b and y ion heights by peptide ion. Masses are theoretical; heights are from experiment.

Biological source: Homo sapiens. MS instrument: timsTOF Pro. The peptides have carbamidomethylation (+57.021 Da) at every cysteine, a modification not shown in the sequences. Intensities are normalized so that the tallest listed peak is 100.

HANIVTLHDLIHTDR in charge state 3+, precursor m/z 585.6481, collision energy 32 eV
<peaks>
  mz:321.1719 | relInt:33 | annotation:y5(2+)
  mz:323.1462 | relInt:100 | annotation:b3
  mz:375.2189 | relInt:45 | annotation:b7(2+)
  mz:377.7140 | relInt:36 | annotation:y6(2+)
  mz:391.1936 | relInt:39 | annotation:y3
  mz:436.2303 | relInt:26 | annotation:b4
  mz:443.7483 | relInt:48 | annotation:b8(2+)
  mz:501.2618 | relInt:41 | annotation:b9(2+)
  mz:503.7569 | relInt:56 | annotation:y8(2+)
  mz:528.2525 | relInt:43 | annotation:y4
  mz:557.8038 | relInt:39 | annotation:b10(2+)
  mz:560.2989 | relInt:69 | annotation:y9(2+)
  mz:610.8228 | relInt:42 | annotation:y10(2+)
  mz:614.3458 | relInt:23 | annotation:b11(2+)
  mz:636.3464 | relInt:41 | annotation:b6
  mz:641.3365 | relInt:22 | annotation:y5
  mz:660.3569 | relInt:58 | annotation:y11(2+)
  mz:749.4305 | relInt:36 | annotation:b7
  mz:754.4206 | relInt:19 | annotation:y6
  mz:869.4476 | relInt:32 | annotation:y7
  mz:1001.5163 | relInt:31 | annotation:b9
  mz:1006.5065 | relInt:23 | annotation:y8
  mz:1119.5906 | relInt:22 | annotation:y9
  mz:1220.6382 | relInt:15 | annotation:y10
  mz:1319.7067 | relInt:21 | annotation:y11
</peaks>

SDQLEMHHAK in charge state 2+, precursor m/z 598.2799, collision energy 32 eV
<peaks>
  mz:355.2088 | relInt:84 | annotation:y3
  mz:492.2677 | relInt:10 | annotation:y4
  mz:752.3508 | relInt:52 | annotation:y6
  mz:865.4349 | relInt:100 | annotation:y7
  mz:993.4935 | relInt:82 | annotation:y8
</peaks>

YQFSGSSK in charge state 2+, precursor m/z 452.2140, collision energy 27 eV
<peaks>
  mz:292.1292 | relInt:42 | annotation:b2
  mz:378.1983 | relInt:46 | annotation:y4
  mz:439.1976 | relInt:52 | annotation:b3
  mz:465.2303 | relInt:45 | annotation:y5
  mz:612.2988 | relInt:100 | annotation:y6
  mz:740.3574 | relInt:72 | annotation:y7
</peaks>

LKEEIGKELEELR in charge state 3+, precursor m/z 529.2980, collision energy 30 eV
<peaks>
  mz:288.2030 | relInt:32 | annotation:y2
  mz:417.2456 | relInt:48 | annotation:y3
  mz:458.7585 | relInt:62 | annotation:y7(2+)
  mz:487.2693 | relInt:74 | annotation:y8(2+)
  mz:500.2715 | relInt:49 | annotation:b4
  mz:543.8113 | relInt:63 | annotation:y9(2+)
  mz:546.2882 | relInt:70 | annotation:y4
  mz:608.3326 | relInt:51 | annotation:y10(2+)
  mz:659.3723 | relInt:69 | annotation:y5
  mz:670.3770 | relInt:51 | annotation:b6
  mz:672.8539 | relInt:48 | annotation:y11(2+)
  mz:736.9014 | relInt:100 | annotation:y12(2+)
  mz:788.4149 | relInt:36 | annotation:y6
  mz:798.4720 | relInt:54 | annotation:b7
  mz:916.5098 | relInt:63 | annotation:y7
  mz:927.5146 | relInt:30 | annotation:b8
  mz:973.5313 | relInt:78 | annotation:y8
  mz:1086.6154 | relInt:16 | annotation:y9
  mz:1298.6838 | relInt:56 | annotation:b11
</peaks>

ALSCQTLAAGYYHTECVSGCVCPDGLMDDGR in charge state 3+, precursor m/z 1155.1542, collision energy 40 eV
<peaks>
  mz:232.1404 | relInt:33 | annotation:y2
  mz:347.1674 | relInt:37 | annotation:y3
  mz:462.1943 | relInt:16 | annotation:y4
  mz:560.2497 | relInt:28 | annotation:b5
  mz:568.2290 | relInt:54 | annotation:y10(2+)
  mz:593.2348 | relInt:33 | annotation:y5
  mz:661.2974 | relInt:45 | annotation:b6
  mz:763.3403 | relInt:46 | annotation:y7
  mz:769.8052 | relInt:49 | annotation:y14(2+)
  mz:774.3815 | relInt:33 | annotation:b7
  mz:819.3395 | relInt:100 | annotation:y15(2+)
  mz:845.4186 | relInt:31 | annotation:b8
  mz:878.3672 | relInt:39 | annotation:y8
  mz:916.4557 | relInt:36 | annotation:b9
  mz:963.4297 | relInt:26 | annotation:b17(2+)
  mz:963.8761 | relInt:36 | annotation:y17(2+)
  mz:973.4772 | relInt:20 | annotation:b10
  mz:975.4200 | relInt:39 | annotation:y9
  mz:1135.4507 | relInt:31 | annotation:y10
  mz:1136.5405 | relInt:31 | annotation:b11
  mz:1164.4611 | relInt:36 | annotation:y20(2+)
  mz:1165.0060 | relInt:26 | annotation:b21(2+)
  mz:1234.5190 | relInt:27 | annotation:y11
  mz:1245.0212 | relInt:31 | annotation:b22(2+)
  mz:1245.9927 | relInt:22 | annotation:y21(2+)
  mz:1274.5034 | relInt:62 | annotation:y22(2+)
  mz:1299.6038 | relInt:14 | annotation:b12
  mz:1310.0220 | relInt:48 | annotation:y23(2+)
  mz:1345.5405 | relInt:28 | annotation:y24(2+)
  mz:1402.0826 | relInt:25 | annotation:y25(2+)
  mz:1436.1139 | relInt:40 | annotation:b26(2+)
  mz:1436.6627 | relInt:26 | annotation:b13
  mz:1451.5712 | relInt:18 | annotation:y13
  mz:1452.6064 | relInt:28 | annotation:y26(2+)
  mz:1596.6510 | relInt:37 | annotation:y28(2+)
  mz:1637.6716 | relInt:25 | annotation:y15
</peaks>

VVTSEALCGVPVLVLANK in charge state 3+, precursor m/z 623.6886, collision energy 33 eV
<peaks>
  mz:427.2789 | relInt:100 | annotation:y8(2+)
  mz:445.2769 | relInt:53 | annotation:y4
  mz:516.2664 | relInt:9 | annotation:b5
  mz:544.3453 | relInt:53 | annotation:y5
  mz:587.3035 | relInt:60 | annotation:b6
  mz:657.4294 | relInt:64 | annotation:y6
  mz:700.3876 | relInt:59 | annotation:b7
  mz:756.4978 | relInt:61 | annotation:y7
  mz:853.5505 | relInt:49 | annotation:y8
  mz:917.4397 | relInt:66 | annotation:b9
  mz:1009.6404 | relInt:18 | annotation:y10
  mz:1169.6711 | relInt:54 | annotation:y11
</peaks>

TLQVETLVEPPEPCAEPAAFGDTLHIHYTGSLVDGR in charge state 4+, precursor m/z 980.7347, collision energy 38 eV
<peaks>
  mz:343.1976 | relInt:71 | annotation:b3
  mz:559.3198 | relInt:58 | annotation:y5
  mz:571.3086 | relInt:92 | annotation:b5
  mz:646.3519 | relInt:53 | annotation:y6
  mz:672.3563 | relInt:29 | annotation:b6
  mz:785.4404 | relInt:81 | annotation:b7
  mz:804.4210 | relInt:76 | annotation:y8
  mz:884.5088 | relInt:75 | annotation:b8
  mz:944.4710 | relInt:85 | annotation:y17(2+)
  mz:967.4843 | relInt:100 | annotation:y9
  mz:1013.5513 | relInt:100 | annotation:b9
  mz:1064.0345 | relInt:60 | annotation:y20(2+)
  mz:1104.5432 | relInt:97 | annotation:y10
  mz:1110.6041 | relInt:29 | annotation:b10
  mz:1128.5558 | relInt:75 | annotation:y21(2+)
  mz:1164.0743 | relInt:45 | annotation:y22(2+)
  mz:1292.6161 | relInt:36 | annotation:y24(2+)
</peaks>

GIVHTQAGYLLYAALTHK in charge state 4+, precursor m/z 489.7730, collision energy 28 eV
<peaks>
  mz:284.1717 | relInt:99 | annotation:y2
  mz:385.2194 | relInt:65 | annotation:y3
  mz:402.2242 | relInt:82 | annotation:y7(2+)
  mz:407.2401 | relInt:67 | annotation:b4
  mz:508.2878 | relInt:30 | annotation:b5
  mz:569.3406 | relInt:53 | annotation:y5
  mz:577.3218 | relInt:100 | annotation:b11(2+)
  mz:636.3464 | relInt:97 | annotation:b6
  mz:640.3777 | relInt:61 | annotation:y6
  mz:707.3835 | relInt:58 | annotation:b7
  mz:764.4050 | relInt:72 | annotation:b8
  mz:786.4327 | relInt:20 | annotation:b15(2+)
  mz:803.4410 | relInt:67 | annotation:y7
  mz:916.5251 | relInt:48 | annotation:y8
  mz:927.4683 | relInt:81 | annotation:b9
  mz:1040.5524 | relInt:21 | annotation:b10
</peaks>